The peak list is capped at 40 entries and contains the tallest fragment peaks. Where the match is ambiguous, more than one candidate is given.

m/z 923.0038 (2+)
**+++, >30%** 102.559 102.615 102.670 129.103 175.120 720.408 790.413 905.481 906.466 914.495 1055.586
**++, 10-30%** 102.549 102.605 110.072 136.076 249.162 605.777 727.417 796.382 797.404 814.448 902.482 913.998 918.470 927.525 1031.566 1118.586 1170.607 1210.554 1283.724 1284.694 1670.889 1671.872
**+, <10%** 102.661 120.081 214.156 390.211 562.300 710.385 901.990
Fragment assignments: 175.12 is y1, 727.42 is y6, 814.45 is y7, 927.53 is y8, 1055.59 is y9, 1170.61 is y10, 720.41 is y12^2, 562.30 is b4, 790.41 is b6, 918.47 is b7, 1031.57 is b8, 1118.59 is b9, 1670.89 is b14, 710.39 is y6-NH3, 797.40 is y7-NH3, 249.16 is a2, 914.00 is precursor-H2O^2, 914.50 is precursor-NH3^2, 136.08 is imm. Y
Candidate: YLERLDQLSPLNVER (confidence 99%)
Mods: none | Bond coverage: 8 of 14 | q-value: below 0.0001 | Protein: TPR domain protein/response regulator receiver domain protein (DVU_2937, Q727B8) | Taxon: Nitratidesulfovibrio vulgaris | Residues whose order the peaks leave open: Y1-E3, P10-E14

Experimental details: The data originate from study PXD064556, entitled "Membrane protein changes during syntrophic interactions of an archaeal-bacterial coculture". Species in the dataset: Nitratidesulfovibrio vulgaris str. Hildenborough and Methanococcus maripaludis S2. Enzymatic digestion was performed using trypsin. MS2 spectra: HCD, acquired on Orbitrap Exploris 480.